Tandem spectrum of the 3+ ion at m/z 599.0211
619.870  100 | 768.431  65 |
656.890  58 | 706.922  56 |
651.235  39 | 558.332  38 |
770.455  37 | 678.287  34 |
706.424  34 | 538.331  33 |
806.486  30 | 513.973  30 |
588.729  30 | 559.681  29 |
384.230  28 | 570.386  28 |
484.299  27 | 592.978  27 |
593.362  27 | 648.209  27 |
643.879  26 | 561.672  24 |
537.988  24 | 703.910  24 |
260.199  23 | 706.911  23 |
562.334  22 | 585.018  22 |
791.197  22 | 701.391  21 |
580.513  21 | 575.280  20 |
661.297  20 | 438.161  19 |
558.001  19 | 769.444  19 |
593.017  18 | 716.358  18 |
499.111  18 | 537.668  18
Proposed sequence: (+42.01)-AAAKVALTKRADPAELK, very likely, 90%
Elemental formula: C79H139N23O24
Monoisotopic mass: 1794.0363 Da
Bonds covered: 6 of 16
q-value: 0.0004
Protein match: Electrogenic aspartate/glutamate antiporter SLC25A13, mitochondrial (Slc25a13, Q9QXX4)
What each peak is:
  260.20 y2
  384.23 b4
  593.02 parent-18(3+)
  619.87 b12(2+)
  656.89 y12(2+)
  703.91 b14(2+)
  706.42 y13(2+)
  706.92 y13(2+)+i
  768.43 b15(2+)
  770.46 y14(2+)

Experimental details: organism=Mus musculus. Experimental condition: material: liver; extract: endogenous peptide extract. The peptides went into the measurement without being digested by a protease. Instrument | timsTOF HT.